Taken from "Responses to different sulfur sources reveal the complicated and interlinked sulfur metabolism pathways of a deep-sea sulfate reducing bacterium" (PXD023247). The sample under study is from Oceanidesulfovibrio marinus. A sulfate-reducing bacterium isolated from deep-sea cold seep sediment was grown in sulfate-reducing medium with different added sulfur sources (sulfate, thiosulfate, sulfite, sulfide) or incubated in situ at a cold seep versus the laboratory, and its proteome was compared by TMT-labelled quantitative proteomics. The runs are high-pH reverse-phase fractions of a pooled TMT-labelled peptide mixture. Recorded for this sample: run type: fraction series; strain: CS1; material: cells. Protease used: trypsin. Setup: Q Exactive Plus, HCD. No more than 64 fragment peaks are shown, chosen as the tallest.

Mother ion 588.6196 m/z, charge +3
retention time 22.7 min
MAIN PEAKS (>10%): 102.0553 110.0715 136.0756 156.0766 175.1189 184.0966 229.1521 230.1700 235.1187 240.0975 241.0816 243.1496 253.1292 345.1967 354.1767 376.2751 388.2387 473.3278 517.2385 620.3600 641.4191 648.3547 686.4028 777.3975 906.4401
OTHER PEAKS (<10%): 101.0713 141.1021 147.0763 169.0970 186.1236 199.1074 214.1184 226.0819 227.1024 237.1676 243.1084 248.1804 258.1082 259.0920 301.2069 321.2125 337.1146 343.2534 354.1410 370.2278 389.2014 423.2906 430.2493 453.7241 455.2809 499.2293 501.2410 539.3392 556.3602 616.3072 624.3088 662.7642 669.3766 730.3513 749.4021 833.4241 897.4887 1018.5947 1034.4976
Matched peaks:
156.0766: y1 +H
253.1292: y2 +P
354.1767: y3 +T
517.2385: y4 +Y
616.3072: y5 +V
730.3513: y6 +N
301.2069: b1 +[TMT6plex]-A
388.2387: b2 +S
648.3547: b4 +PY
777.3975: b5 +E
906.4401: b6 +E
1034.4976: b7 +Q
235.1187: y2-H2O
499.2293: y4-H2O
370.2278: b2-H2O
620.3600: a4
749.4021: a5
186.1236: NV-CO internal
199.1074: TP internal
214.1184: NV internal
240.0975: EQ-H2O internal
241.0816: EE-H2O internal
243.1084: QN internal
258.1082: EQ internal
259.0920: EE internal
101.0713: Q immonium
102.0553: E immonium
110.0715: H immonium
136.0756: Y immonium
230.1700: tag ion
Peptide call: [TMT6plex]-ASPYEEQNVYTPH
Chance of being right: 99%
Alternative assignments: none
PTMs: a TMT 6/10/11-plex tag on the N-terminus
Molecular formula: C76[13C]4H115N18[15N]O26
Theoretical neutral mass: 1762.8365 Da
Error: +0.3 ppm
Measured neutral mass: 1762.837 Da
Residues whose order the peaks leave open: P3-Y4